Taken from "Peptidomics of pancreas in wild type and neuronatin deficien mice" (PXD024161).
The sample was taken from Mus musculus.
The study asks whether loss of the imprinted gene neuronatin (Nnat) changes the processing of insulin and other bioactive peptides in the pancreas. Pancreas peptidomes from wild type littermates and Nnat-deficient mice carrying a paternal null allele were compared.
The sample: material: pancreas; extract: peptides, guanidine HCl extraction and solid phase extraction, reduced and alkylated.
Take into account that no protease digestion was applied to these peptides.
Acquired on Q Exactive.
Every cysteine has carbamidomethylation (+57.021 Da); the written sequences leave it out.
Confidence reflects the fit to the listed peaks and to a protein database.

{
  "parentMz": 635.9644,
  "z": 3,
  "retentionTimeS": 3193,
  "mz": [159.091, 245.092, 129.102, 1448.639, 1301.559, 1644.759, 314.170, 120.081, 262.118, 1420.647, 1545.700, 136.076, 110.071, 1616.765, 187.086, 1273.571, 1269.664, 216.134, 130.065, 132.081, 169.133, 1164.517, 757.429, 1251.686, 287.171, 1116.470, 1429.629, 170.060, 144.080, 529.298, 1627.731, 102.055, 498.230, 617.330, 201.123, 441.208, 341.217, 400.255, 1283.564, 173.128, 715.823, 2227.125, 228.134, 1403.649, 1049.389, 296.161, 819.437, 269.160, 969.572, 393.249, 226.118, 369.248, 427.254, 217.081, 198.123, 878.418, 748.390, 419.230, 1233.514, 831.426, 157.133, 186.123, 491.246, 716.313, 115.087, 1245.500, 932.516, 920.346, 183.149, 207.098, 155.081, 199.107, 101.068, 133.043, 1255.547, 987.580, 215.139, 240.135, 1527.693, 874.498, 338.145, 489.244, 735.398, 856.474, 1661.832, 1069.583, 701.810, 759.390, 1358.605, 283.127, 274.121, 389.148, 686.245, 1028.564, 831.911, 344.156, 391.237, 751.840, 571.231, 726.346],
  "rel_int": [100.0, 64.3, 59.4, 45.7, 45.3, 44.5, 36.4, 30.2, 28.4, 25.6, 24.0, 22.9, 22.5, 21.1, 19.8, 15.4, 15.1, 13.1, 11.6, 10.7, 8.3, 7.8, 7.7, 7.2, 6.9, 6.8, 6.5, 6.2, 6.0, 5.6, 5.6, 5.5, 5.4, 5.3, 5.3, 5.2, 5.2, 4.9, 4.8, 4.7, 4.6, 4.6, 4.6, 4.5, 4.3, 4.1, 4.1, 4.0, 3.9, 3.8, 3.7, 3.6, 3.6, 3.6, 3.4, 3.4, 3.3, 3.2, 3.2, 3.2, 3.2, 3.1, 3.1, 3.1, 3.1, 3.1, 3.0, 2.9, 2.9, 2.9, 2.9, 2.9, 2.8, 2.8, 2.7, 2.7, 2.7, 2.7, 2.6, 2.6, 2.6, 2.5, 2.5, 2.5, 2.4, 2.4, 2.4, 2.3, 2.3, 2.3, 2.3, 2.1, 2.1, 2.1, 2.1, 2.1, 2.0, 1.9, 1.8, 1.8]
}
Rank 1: SKALESFDNGDHFPVWG, probability 99%
Modified residues: none | Precursor error: +1.1 ppm | Matched intensity: 55% | Species: Mus musculus
Ion assignments: 102.06 -> E immonium; 110.07 -> H immonium; 120.08 -> F immonium; 159.09 -> W immonium; 198.12 -> b2-H2O+; 199.11 -> b2-NH3+; 216.13 -> b2+; 217.08 -> internal-ES; 262.12 -> y2+; 269.16 -> b3-H2O+; 287.17 -> b3+; 296.16 -> internal-ALE-H2O; 314.17 -> internal-ALE; 400.26 -> b4+; 529.30 -> b5+; 715.82 -> b13-H2O++; 716.31 -> b13-NH3++; 878.42 -> b8+; 1164.52 -> b11+; 1273.57 -> a12+; 1283.56 -> b12-H2O+; 1301.56 -> b12+; 1420.65 -> a13+; 1448.64 -> b13+; 1527.69 -> b14-H2O+; 1545.70 -> b14+; 1616.77 -> a15+; 1627.73 -> b15-NH3+; 1644.76 -> b15+